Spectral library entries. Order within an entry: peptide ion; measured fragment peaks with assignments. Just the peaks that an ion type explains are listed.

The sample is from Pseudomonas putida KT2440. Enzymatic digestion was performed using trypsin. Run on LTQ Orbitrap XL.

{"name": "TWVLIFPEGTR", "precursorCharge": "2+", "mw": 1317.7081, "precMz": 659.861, "peakList": {"120.0805": [10.8, "imm F"],"260.1386": [49.6, "a2"],"288.1340": [100.0, "b2"],"333.1879": [6.0, "y3"],"387.2017": [41.7, "b3"],"500.2871": [6.4, "b4"],"559.2828": [23.7, "y5"],"706.3499": [53.6, "y6"],"819.4347": [42.3, "y7"],"932.5177": [57.6, "y8"],"1031.5879": [48.9, "y9"]}}
Estimated probability: 0.99

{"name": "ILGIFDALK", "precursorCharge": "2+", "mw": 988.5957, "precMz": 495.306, "peakList": {"86.0969": [100.0, "imm L/I"],"120.0809": [6.0, "imm F"],"129.1022": [2.4, "y1-H2O"],"147.1126": [2.4, "y1"],"171.1132": [2.6, "internal-LG"],"199.1803": [36.7, "a2"],"227.1751": [9.0, "b2"],"260.1982": [1.5, "y2"],"284.1973": [2.1, "b3"],"331.2335": [3.3, "y3"],"334.1392": [1.4, "internal-FDA"],"593.3272": [5.3, "y5"],"763.4352": [31.8, "y7"],"876.5186": [7.6, "y8"]}}
Estimated probability: 0.99

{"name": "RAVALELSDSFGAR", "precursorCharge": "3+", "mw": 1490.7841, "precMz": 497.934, "peakList": {"120.0804": [45.9, "imm F"],"143.1170": [10.7, "internal-AV-CO"],"171.1116": [12.5, "internal-AV"],"175.1183": [19.3, "y1"],"303.1764": [4.9, "y3"],"398.2485": [21.1, "b4"],"511.3311": [34.0, "b5"],"537.2751": [37.7, "y5"],"624.3167": [62.5, "y12-NH3++"],"640.3729": [100.0, "b6"],"652.3079": [31.3, "y6"],"739.3337": [48.2, "y7"]}}
Estimated probability: 0.99

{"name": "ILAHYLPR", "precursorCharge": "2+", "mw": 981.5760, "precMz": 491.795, "peakList": {"70.0657": [19.9, "imm P"],"86.0968": [100.0, "imm L/I"],"110.0712": [42.8, "imm H"],"175.1186": [3.6, "y1"],"199.1801": [40.1, "a2"],"209.1028": [15.9, "internal-AH"],"227.1746": [26.1, "b2"],"343.1911": [72.4, "y5++"],"378.7096": [42.1, "y6++"],"385.2554": [7.0, "y3"],"435.2515": [27.4, "y7++"],"548.3167": [46.9, "y4"],"685.3761": [19.7, "y5"],"756.4144": [50.0, "y6"]}}
Estimated probability: 0.99